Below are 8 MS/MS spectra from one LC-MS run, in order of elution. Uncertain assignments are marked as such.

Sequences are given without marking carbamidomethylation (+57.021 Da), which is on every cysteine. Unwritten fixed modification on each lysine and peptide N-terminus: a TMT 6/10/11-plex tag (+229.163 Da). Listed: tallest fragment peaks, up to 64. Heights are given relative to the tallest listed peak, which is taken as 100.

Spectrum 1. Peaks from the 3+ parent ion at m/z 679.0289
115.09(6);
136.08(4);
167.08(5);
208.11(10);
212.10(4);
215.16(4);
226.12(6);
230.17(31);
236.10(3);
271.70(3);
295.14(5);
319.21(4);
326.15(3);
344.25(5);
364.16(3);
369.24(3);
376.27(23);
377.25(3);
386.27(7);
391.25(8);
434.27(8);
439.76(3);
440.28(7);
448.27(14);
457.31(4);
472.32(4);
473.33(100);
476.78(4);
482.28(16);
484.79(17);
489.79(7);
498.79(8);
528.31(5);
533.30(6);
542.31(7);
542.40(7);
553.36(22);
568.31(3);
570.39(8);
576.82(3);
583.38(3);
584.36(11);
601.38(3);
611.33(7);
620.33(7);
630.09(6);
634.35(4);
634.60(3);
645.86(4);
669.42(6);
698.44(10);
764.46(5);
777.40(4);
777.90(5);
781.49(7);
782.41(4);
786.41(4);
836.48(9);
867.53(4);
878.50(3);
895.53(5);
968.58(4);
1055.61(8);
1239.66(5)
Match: RALPNNTS(+79.97)SSPQPK (prob. 0.40); else RALPNNT(+79.97)SSSPQPK (prob. 0.25); else RALPNNTSS(+79.97)SPQPK (prob. 0.20); else RALPNNTSSS(+79.97)PQPK (prob. 0.10)
Positional isomers that this scan does not fully resolve.
From protein: Cellular tumor antigen p53 (TP53, P04637)
Protein's organism: Homo sapiens
Peak annotations, taking the likeliest candidate:
  376.27 y1
  473.33 y2
  601.38 y3
  698.44 y4
  386.27 b1
  457.31 b2
  570.39 b3
  781.49 b5
  391.25 b5^2+
  895.53 b6
  448.27 b6^2+
  498.79 b7^2+
  583.38 y3-H2O
  584.36 y3-NH3
  440.28 b2-NH3
  553.36 b3-NH3
  764.46 b5-NH3
  878.50 b6-NH3
  439.76 b6-NH3^2+
  489.79 b7-H2O^2+
  533.30 b8-H3PO4^2+
  576.82 b9-H3PO4^2+
  1239.66 b10-H3PO4
  620.33 b10-H3PO4^2+
  542.40 a3
  867.53 a6
  212.10 int PN
  226.12 int PQ
  326.15 int PNN
  230.17 whole tag

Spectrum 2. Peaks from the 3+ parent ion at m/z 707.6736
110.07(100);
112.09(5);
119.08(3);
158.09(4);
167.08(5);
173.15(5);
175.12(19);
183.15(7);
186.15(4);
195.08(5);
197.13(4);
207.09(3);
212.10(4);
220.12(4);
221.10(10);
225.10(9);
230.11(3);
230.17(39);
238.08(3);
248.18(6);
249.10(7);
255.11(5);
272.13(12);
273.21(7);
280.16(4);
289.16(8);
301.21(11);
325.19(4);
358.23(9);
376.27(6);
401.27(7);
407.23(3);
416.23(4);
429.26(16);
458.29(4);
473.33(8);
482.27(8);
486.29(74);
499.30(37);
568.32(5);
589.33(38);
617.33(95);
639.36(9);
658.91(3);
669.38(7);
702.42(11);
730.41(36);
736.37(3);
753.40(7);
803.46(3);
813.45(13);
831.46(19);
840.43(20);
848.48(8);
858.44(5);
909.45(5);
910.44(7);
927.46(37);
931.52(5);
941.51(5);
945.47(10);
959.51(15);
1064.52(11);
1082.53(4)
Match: AGAGMITQHSSNAS(+79.97)PINR (prob. 0.99)
Modified residues: phosphorylation on S14
From protein: SAFB-like transcription modulator (SLTM, Q9NWH9)
Protein's organism: Homo sapiens
Peak annotations:
  175.12 y1
  289.16 y2
  499.30 y4
  301.21 b1
  358.23 b2
  429.26 b3
  486.29 b4
  617.33 b5
  730.41 b6
  831.46 b7
  959.51 b8
  158.09 y1-NH3
  272.13 y2-NH3
  482.27 y4-NH3
  568.32 y5-H3PO4
  639.36 y6-H3PO4
  753.40 y7-H3PO4
  840.43 y8-H3PO4
  927.46 y9-H3PO4
  1064.52 y10-H3PO4
  813.45 b7-H2O
  941.51 b8-H2O
  273.21 a1
  401.27 a3
  458.29 a4
  589.33 a5
  702.42 a6
  803.46 a7
  931.52 a8
  207.09 int HS-H2O
  212.10 int TQ-H2O
  225.10 int HS
  230.11 int TQ
  325.19 int PIN
  110.07 H immonium
  112.09 R-NH3 immonium
  230.17 whole tag

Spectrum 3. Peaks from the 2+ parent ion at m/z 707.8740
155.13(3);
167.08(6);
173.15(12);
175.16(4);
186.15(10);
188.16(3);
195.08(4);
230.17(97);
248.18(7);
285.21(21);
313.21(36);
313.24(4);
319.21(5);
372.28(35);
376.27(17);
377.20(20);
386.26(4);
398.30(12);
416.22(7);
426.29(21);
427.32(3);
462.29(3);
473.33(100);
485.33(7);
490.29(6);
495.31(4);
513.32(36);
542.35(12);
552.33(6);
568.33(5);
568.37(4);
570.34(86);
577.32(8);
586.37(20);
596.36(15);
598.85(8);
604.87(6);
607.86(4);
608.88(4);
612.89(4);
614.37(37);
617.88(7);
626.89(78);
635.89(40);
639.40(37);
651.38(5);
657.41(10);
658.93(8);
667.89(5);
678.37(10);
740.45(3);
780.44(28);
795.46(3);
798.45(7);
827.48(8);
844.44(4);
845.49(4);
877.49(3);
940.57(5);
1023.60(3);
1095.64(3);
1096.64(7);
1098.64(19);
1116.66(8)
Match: M(+15.99)ISTPS(+79.97)PK (prob. 0.95)
Modified residues: oxidation on M1 and phosphorylation on S6
From protein: Nuclear cap-binding protein subunit 3 (NCBP3, Q53F19)
Protein's organism: Homo sapiens
Peak annotations:
  376.27 y1
  473.33 y2
  377.20 b1
  490.29 b2
  577.32 b3
  678.37 b4
  542.35 y3-H3PO4
  639.40 y4-H3PO4
  740.45 y5-H3PO4
  827.48 y6-H3PO4
  940.57 y7-H3PO4
  426.29 b2-CH4SO
  513.32 b3-CH4SO
  614.37 b4-CH4SO
  844.44 b6-H3PO4
  462.29 a2
  230.17 whole tag

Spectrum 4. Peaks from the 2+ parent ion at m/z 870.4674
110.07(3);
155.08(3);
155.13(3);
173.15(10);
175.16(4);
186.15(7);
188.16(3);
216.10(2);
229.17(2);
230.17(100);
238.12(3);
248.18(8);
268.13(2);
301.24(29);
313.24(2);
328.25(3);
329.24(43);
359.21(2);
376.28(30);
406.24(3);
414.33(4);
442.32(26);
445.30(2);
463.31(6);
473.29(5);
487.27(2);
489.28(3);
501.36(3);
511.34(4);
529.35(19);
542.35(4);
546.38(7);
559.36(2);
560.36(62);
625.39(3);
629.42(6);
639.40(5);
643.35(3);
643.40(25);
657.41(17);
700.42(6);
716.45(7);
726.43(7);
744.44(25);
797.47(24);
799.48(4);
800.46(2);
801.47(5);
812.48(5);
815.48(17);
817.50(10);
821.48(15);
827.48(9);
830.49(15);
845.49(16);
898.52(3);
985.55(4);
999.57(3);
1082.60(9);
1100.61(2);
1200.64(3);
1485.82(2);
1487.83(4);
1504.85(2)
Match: VLSQSTPGT(+79.97)PSK (prob. 0.99)
Modified residues: phosphorylation on T9
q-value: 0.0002
From protein: Protein lin-54 homolog (LIN54, Q6MZP7)
Protein's organism: Homo sapiens
Peak annotations:
  376.28 y1
  463.31 y2
  560.36 y3
  329.24 b1
  442.32 b2
  529.35 b3
  657.41 b4
  744.44 b5
  845.49 b6
  999.57 b8
  445.30 y2-H2O
  542.35 y3-H2O
  643.40 y4-H3PO4
  700.42 y5-H3PO4
  797.47 y6-H3PO4
  898.52 y7-H3PO4
  985.55 y8-H3PO4
  1200.64 y10-H3PO4
  511.34 b3-H2O
  639.40 b4-H2O
  726.43 b5-H2O
  827.48 b6-H2O
  1082.60 b9-H3PO4
  301.24 a1
  414.33 a2
  501.36 a3
  629.42 a4
  716.45 a5
  817.50 a6
  821.48 p-H3PO4^2+
  155.08 int PG
  216.10 int SQ
  230.17 whole tag

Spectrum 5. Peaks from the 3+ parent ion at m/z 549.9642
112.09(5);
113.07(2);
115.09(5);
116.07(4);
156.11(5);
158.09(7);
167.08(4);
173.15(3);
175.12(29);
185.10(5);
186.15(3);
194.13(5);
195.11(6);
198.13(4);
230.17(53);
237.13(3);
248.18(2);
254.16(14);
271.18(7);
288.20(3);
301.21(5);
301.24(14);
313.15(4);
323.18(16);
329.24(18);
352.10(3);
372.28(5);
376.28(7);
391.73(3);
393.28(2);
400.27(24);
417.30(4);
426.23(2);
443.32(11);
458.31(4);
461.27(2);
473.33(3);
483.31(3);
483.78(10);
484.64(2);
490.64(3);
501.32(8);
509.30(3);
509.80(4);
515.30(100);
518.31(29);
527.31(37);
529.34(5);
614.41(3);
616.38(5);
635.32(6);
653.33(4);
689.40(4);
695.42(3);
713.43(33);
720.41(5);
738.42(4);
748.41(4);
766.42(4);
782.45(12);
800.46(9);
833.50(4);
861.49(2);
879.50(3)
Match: VADPRS(+79.97)PSAGILR (prob. 0.99)
Modified residues: phosphorylation on S6
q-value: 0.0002
From protein: Cell division cycle-associated protein 3 (CDCA3, Q99618)
Protein's organism: Homo sapiens
Peak annotations:
  175.12 y1
  288.20 y2
  458.31 y4
  529.34 y5
  616.38 y6
  713.43 y7
  329.24 b1
  400.27 b2
  515.30 b3
  158.09 y1-NH3
  271.18 y2-NH3
  695.42 y7-H2O
  782.45 y8-H3PO4
  391.73 y8-H3PO4^2+
  518.31 y10-H3PO4^2+
  301.24 a1
  372.28 a2
  254.16 int PR
  313.15 int PSAG
  426.23 int PSAGI
  112.09 R-NH3 immonium
  230.17 whole tag

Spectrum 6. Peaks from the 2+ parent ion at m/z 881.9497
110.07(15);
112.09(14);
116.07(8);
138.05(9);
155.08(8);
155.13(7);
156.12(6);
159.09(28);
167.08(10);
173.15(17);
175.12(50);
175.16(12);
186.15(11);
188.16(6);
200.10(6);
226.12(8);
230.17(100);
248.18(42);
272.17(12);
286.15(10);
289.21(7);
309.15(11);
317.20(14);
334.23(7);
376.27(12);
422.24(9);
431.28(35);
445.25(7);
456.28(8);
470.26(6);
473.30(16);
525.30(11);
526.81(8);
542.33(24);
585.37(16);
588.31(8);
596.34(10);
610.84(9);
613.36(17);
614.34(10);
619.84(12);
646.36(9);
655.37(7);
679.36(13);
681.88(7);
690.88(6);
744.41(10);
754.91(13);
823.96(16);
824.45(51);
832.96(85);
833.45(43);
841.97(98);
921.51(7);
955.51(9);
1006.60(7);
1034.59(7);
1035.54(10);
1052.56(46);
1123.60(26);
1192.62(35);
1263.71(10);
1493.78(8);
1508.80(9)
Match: SRS(+79.97)APPNLWAAQR (prob. 0.99)
Modified residues: phosphorylation on S3
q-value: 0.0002
From protein: Bcl2-associated agonist of cell death (BAD, Q92934)
Protein's organism: Homo sapiens
Peak annotations:
  175.12 y1
  445.25 y4
  744.41 y6
  955.51 y8
  1052.56 y9
  1123.60 y10
  317.20 b1
  473.30 b2
  286.15 y2-NH3
  1035.54 y9-NH3
  1192.62 y11-H3PO4
  456.28 b2-NH3
  542.33 b3-H3PO4
  613.36 b4-H3PO4
  921.51 b7-H3PO4
  1034.59 b8-H3PO4
  610.84 b9-H3PO4^2+
  646.36 b10-H3PO4^2+
  681.88 b11-H3PO4^2+
  289.21 a1
  832.96 p-H3PO4^2+
  309.15 int PPN
  422.24 int PPNL
  679.36 int PPNLWA
  112.09 R-NH3 immonium
  159.09 W immonium
  230.17 whole tag

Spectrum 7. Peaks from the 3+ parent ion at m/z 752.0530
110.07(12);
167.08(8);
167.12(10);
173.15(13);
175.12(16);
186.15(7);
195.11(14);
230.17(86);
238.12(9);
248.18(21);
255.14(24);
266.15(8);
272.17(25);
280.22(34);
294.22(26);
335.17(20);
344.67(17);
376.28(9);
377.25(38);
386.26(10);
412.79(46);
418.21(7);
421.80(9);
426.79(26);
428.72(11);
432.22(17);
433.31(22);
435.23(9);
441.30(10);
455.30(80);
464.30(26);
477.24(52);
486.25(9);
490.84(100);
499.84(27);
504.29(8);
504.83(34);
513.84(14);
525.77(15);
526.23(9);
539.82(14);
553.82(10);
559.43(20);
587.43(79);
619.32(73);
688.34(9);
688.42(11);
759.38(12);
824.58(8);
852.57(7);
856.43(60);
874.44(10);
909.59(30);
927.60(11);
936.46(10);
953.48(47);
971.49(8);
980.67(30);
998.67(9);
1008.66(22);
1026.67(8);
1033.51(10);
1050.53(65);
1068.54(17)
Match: KPS(+79.97)VGVPPPAS(+79.97)PSYPR (prob. 0.99)
Modified residues: phosphorylation on S3 and phosphorylation on S11
From protein: NHS-like protein 3 (NHSL3, Q9P206)
Protein's organism: Homo sapiens
Peak annotations:
  175.12 y1
  272.17 y2
  435.23 y3
  619.32 y5
  526.23 y9^2+
  587.43 b1
  294.22 b1^2+
  504.29 b5^2+
  553.82 b6^2+
  255.14 y2-NH3
  418.21 y3-NH3
  688.34 y6-H3PO4
  344.67 y6-H3PO4^2+
  759.38 y7-H3PO4
  856.43 y8-H3PO4
  428.72 y8-H3PO4^2+
  953.48 y9-H3PO4
  477.24 y9-H3PO4^2+
  1050.53 y10-H3PO4
  525.77 y10-H3PO4^2+
  377.25 b3-H3PO4^2+
  852.57 b4-H3PO4
  426.79 b4-H3PO4^2+
  909.59 b5-H3PO4
  455.30 b5-H3PO4^2+
  1008.66 b6-H3PO4
  504.83 b6-H3PO4^2+
  559.43 a1
  167.12 int PP-CO
  195.11 int PP
  266.15 int PPA
  230.17 whole tag

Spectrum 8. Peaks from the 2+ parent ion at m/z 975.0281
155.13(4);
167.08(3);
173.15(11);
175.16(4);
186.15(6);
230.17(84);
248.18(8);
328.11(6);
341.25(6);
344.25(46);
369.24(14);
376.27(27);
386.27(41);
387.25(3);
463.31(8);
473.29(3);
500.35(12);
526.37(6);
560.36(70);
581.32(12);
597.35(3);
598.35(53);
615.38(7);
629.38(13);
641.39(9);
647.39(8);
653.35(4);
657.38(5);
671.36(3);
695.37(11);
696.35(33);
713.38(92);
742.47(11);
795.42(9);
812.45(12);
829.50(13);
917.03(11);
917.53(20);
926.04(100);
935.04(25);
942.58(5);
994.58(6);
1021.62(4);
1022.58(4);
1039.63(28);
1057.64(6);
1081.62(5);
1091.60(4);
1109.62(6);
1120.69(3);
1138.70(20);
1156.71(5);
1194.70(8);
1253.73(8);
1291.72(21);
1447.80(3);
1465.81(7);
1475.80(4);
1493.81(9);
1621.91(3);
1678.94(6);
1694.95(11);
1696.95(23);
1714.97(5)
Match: RPDDVPLSLS(+79.97)PSK (prob. 0.98)
Modified residues: phosphorylation on S10
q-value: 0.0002
From protein: Leucine-rich repeat and WD repeat-containing protein 1 (LRWD1, Q9UFC0)
Protein's organism: Homo sapiens
Peak annotations:
  376.27 y1
  463.31 y2
  560.36 y3
  386.27 b1
  598.35 b3
  713.38 b4
  812.45 b5
  1022.58 b7
  1109.62 b8
  629.38 y4-H3PO4
  742.47 y5-H3PO4
  829.50 y6-H3PO4
  942.58 y7-H3PO4
  1039.63 y8-H3PO4
  1138.70 y9-H3PO4
  1253.73 y10-H3PO4
  1465.81 y12-H3PO4
  581.32 b3-NH3
  696.35 b4-NH3
  795.42 b5-NH3
  1091.60 b8-H2O
  1291.72 b10-H3PO4
  1475.80 b12-H3PO4
  994.58 a7
  1081.62 a8
  926.04 p-H3PO4^2+
  328.11 int PDD
  230.17 whole tag

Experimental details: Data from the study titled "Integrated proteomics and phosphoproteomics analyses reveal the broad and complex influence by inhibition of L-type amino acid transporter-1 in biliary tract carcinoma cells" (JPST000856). Organism: Homo sapiens. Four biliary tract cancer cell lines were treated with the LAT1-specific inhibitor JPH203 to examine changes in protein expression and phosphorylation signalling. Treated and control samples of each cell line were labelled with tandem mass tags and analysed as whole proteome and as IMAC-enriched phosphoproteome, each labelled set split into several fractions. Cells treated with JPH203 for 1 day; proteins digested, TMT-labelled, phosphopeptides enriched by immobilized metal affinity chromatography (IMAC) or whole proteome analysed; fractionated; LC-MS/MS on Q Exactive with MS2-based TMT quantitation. Experimental condition: strain: HuCCT1; material: biliary tract cancer cells; extract: IMAC phosphopeptide enrichment. The enzyme used for digestion was trypsin. Acquisition instrument: Q Exactive.